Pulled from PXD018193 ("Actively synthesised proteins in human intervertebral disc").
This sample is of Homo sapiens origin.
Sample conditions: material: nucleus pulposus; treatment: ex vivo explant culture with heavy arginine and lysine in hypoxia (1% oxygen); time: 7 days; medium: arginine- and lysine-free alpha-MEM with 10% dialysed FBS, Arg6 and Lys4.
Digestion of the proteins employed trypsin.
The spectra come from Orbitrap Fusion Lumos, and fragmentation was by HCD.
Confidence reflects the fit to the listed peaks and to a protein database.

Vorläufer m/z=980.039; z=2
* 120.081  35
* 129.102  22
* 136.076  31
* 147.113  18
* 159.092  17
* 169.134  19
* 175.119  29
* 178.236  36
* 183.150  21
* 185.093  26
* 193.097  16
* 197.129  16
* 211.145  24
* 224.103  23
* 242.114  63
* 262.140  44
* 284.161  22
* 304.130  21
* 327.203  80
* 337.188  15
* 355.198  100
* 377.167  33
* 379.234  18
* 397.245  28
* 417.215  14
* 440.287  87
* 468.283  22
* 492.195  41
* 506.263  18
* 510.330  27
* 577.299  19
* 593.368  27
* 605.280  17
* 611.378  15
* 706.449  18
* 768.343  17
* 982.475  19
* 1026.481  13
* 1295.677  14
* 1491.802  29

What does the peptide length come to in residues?
A total of 18 residues.

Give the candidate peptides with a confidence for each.
LPSGLPVSLLTLYLDN(deam)N(deam)K
P(correct): 0.99

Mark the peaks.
{"y1-H2O": 129.102, "imm Y": 136.076, "y1": 147.113, "a2": 183.150, "b2": 211.145, "internal PSG-H2O": 224.103, "internal PSG": 242.114, "y2": 262.140, "internal PVS": 284.161, "a4": 327.203, "b4-H2O": 337.188, "b4": 355.198, "y3": 377.167, "internal LPVS": 397.245, "a5": 440.287, "b5": 468.283, "y4": 492.195, "internal PVSLL": 510.330, "y5": 605.280, "internal PVSLLT": 611.378, "y6": 768.343, "y8": 982.475, "y11": 1295.677, "y13": 1491.802}

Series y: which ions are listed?
y1, y2, y3, y4, y5, y6, y8, y11 and y13.

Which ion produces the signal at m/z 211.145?
The peak at m/z 211.145 belongs to b2, i.e. the first 2 residues (LP), charge 1+.

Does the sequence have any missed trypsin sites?
None were missed.